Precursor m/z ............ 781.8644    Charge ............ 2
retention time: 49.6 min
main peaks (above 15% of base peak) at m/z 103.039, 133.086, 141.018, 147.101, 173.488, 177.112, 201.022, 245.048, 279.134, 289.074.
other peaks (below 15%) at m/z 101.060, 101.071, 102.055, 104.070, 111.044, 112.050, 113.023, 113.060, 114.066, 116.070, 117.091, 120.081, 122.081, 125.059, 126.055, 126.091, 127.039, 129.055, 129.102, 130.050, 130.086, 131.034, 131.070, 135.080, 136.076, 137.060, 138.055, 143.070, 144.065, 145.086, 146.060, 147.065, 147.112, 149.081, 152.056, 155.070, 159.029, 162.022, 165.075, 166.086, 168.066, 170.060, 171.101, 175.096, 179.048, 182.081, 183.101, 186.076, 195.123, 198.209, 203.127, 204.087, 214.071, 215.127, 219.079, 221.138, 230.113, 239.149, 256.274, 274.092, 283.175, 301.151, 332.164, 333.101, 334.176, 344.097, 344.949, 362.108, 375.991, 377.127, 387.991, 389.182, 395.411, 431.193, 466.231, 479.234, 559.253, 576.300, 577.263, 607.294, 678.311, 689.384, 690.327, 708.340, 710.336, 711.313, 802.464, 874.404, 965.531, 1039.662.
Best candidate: M(ox)ALFQTPSYTQPY, 99%
Elemental formula: C72H103N15O22S | Calculated monoisotopic mass: 1561.7123 Da | Error: +1.3 ppm | Cleavage: one end was not made by the enzyme
Ions assigned:
101.07: imm(Q)
120.08: imm(F)
136.08: imm(Y)
182.08: y1
219.08: b2
279.13: y2
332.16: b3
389.18: y3-H2O
479.23: b4
607.29: b5
690.33: b6-H2O
708.34: b6
874.40: b8-H2O

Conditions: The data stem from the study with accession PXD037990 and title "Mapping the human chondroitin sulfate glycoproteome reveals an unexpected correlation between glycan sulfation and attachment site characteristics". Enzyme: trypsin. Fragment spectra were generated by HCD and measured on Orbitrap Fusion.